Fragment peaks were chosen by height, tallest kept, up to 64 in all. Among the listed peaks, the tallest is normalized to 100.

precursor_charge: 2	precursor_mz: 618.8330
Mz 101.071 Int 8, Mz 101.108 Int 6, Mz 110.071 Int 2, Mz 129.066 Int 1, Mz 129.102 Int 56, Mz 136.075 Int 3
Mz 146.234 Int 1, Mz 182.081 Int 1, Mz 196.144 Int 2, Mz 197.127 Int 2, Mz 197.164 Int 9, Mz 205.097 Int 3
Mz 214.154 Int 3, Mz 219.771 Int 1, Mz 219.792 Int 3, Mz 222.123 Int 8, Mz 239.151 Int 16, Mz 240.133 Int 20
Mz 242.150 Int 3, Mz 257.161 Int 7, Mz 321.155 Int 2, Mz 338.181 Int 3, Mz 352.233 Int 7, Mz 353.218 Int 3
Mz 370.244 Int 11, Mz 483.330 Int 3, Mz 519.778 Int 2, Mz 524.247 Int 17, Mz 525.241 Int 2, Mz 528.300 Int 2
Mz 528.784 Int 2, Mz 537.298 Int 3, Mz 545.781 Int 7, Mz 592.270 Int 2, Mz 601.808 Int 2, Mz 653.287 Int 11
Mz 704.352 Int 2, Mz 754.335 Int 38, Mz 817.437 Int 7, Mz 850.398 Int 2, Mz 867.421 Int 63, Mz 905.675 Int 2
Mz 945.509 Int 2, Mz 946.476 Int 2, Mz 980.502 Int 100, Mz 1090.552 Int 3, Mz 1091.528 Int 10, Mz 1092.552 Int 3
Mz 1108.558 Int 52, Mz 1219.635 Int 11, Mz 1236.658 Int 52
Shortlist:
  KQILTEGERY [firm]
Modifications: none; Calculated mass: 1235.6510 Da; Mass error: +0.4 ppm; Explained intensity: 78%; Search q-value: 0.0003; From protein: Man(5)GlcNAc(2)-PP-dolichol translocation protein RFT1 (RFT1, Q96AA3); Location: 253-262; Taxon: Homo sapiens; Observed mass: 1235.651 Da; Order not fixed by the main ion series: G7-E8
Marked peaks: 101.071 = immonium Q, 101.108 = a1, 136.075 = immonium Y, 182.081 = y1, 214.154 = int(QI-28), 239.151 = b2-18, 240.133 = b2-17, 242.150 = int(QI), 257.161 = b2, 321.155 = y2-17, 338.181 = y2, 352.233 = b3-18, 353.218 = b3-17, 370.244 = b3, 483.330 = b4, 519.778 = b9-17^2, 524.247 = y4, 528.300 = b9^2, 545.781 = y9-18^2, 653.287 = y5, 754.335 = y6, 850.398 = y7-17, 867.421 = y7, 980.502 = y8, 1090.552 = y9-18, 1091.528 = y9-17, 1108.558 = y9, 1236.658 = precursor

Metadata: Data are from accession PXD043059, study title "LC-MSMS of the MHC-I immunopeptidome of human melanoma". Species of origin: Homo sapiens. Sample conditions: extract: MHC class I immunoprecipitated peptides. These peptides were analyzed without prior protease digestion. Instrument: orbitrap.